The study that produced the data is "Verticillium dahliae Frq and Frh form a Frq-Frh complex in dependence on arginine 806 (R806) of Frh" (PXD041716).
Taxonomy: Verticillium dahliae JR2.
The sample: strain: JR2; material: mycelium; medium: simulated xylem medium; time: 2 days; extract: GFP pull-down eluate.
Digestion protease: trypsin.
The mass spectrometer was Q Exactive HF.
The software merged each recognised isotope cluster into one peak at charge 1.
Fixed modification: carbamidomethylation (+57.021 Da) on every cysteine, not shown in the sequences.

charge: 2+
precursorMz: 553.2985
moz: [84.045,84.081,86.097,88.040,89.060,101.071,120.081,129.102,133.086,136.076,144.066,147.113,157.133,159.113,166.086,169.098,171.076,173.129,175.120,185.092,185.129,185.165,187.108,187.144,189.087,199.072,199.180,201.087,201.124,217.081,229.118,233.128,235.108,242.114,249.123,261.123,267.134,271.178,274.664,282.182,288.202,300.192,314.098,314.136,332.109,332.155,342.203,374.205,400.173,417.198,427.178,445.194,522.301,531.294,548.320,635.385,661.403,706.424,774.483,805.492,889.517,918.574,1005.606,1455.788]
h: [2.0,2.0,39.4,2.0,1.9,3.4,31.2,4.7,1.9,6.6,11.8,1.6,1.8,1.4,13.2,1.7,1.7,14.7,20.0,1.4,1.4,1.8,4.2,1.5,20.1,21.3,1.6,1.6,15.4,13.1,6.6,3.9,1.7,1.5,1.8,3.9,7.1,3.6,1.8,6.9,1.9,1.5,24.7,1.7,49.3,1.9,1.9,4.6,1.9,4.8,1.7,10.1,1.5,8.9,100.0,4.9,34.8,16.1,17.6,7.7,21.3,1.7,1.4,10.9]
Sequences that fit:
1) DTDLLPYLR: 0.99
Modified residues: none
Intensity explained: 71%
Neutral mass: 1104.582 Da
Peptide ends: one end was not made by the enzyme
Order not shown by the fragments: D1-T2, P6-Y7
Interpreted peaks:
y4 548.32
b3 332.11
immonium L/I 86.10
y5 661.40
b3-H2O 314.10
b2-H2O 199.07
y7 889.52
a2 189.09
y1 175.12
y6 774.48
internal DL-CO 201.12
b2 217.08
b4 445.19
y4-NH3 531.29
internal DL 229.12
immonium Y 136.08
a4 417.20
internal LPY 374.21
internal PY-CO 233.13
internal PY 261.12
y2-NH3 271.18
a1 88.04
internal DLL 342.20
y2 288.20
y4²⁺ 274.66
b4-H2O 427.18